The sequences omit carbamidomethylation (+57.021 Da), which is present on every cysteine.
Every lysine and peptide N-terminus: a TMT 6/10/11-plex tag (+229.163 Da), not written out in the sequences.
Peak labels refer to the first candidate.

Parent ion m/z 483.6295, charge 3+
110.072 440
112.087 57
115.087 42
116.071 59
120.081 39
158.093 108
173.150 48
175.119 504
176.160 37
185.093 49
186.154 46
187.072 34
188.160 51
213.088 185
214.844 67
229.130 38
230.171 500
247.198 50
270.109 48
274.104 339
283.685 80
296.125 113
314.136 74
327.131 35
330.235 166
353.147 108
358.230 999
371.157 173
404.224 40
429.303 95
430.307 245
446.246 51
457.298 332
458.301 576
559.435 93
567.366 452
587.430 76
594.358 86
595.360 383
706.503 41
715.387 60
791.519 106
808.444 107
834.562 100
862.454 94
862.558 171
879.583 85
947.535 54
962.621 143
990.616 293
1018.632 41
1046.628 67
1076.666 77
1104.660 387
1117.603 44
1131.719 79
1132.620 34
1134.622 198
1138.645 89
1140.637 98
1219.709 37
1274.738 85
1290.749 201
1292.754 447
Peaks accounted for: y1 at 175.119, y7 at 715.387, y8 at 862.454, b1 at 587.430, b3 at 791.519, b4 at 862.558, b5 at 990.616, b6 at 1104.660, y1-NH3 at 158.093, y2-NH3 at 229.130, a1 at 559.435, a2 at 706.503, a4 at 834.562, a5 at 962.621, a6 at 1076.666, imm R-NH3 at 112.087, imm F at 120.081, tag ion at 230.171
Candidate peptides:
  KFGAQNVAR (99%)
Elemental formula: C59[13C]8H111N17[15N]2O16; Theoretical neutral mass: 1447.8665 Da; Mass error: +0.1 ppm; Matched intensity: 29%; Backbone bonds with an ion: 7 of 8; Protein: Telomeric repeat-binding factor 2-interacting protein 1 (TERF2IP, Q9NYB0); Organism: Homo sapiens; Order taken from the database: V7-A8

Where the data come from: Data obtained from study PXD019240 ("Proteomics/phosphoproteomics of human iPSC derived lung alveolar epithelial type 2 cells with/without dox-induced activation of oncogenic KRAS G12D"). In terms of species, the sample is from Homo sapiens. Sample conditions: strain: iPSC line with NKX2-1 GFP and SFTPC tdTomato reporters; material: iPSC-derived alveolar epithelial type 2 cells; genotype: doxycycline-inducible KRAS G12D in AAVS1; extract: whole proteome; tmt mix: doxycycline vs vehicle. The peptides come from proteins digested with trypsin. Mass spectrometer: Q Exactive HF-X. Peaks come from MaxQuant's processed lists, in which most multiply charged fragments are given as 1+.